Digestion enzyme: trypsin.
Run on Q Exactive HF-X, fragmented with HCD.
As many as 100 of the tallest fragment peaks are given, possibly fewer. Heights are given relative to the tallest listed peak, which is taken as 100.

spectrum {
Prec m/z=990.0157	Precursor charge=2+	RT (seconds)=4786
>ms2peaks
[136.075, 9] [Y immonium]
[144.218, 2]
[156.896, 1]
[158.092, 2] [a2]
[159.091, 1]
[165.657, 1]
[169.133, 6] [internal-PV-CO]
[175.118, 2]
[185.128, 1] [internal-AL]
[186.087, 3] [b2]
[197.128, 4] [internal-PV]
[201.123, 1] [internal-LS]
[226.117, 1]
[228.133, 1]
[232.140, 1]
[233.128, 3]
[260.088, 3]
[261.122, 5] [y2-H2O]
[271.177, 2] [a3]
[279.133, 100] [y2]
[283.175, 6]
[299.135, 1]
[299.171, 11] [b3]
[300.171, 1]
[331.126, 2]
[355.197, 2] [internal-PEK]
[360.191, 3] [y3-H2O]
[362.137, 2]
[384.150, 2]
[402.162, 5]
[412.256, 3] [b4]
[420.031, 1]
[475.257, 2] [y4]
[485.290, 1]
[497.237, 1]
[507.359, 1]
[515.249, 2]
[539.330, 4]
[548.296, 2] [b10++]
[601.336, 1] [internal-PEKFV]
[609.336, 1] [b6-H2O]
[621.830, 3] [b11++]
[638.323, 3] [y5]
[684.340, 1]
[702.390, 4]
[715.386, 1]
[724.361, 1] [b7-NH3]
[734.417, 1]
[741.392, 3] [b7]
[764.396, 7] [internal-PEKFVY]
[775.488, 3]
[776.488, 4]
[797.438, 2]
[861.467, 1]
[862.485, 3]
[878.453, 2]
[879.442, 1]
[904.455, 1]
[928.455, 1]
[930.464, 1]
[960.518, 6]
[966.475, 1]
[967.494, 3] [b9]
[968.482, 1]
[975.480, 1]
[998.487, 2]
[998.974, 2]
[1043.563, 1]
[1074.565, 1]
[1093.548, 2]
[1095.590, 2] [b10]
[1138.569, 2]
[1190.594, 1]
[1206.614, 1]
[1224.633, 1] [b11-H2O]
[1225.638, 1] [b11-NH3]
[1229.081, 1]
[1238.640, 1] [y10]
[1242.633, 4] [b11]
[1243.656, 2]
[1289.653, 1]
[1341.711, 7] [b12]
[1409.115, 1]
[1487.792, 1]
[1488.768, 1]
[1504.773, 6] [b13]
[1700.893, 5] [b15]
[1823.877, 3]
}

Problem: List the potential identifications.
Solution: NALLSQNPEKFVYPVPY - 0.99

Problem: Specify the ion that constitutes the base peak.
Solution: m/z 279.133 is y2: the last 2 residues (PY), charge 1+.

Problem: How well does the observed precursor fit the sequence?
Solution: From the calculated m/z, 990.0173, an error of -1.6 ppm follows.

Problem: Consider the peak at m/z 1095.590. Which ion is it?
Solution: What appears at m/z 1095.590 is b10, namely the first 10 residues (NALLSQNPEK), charge 1+.

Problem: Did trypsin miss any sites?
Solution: The chain stayed uncut after K10, which makes 1.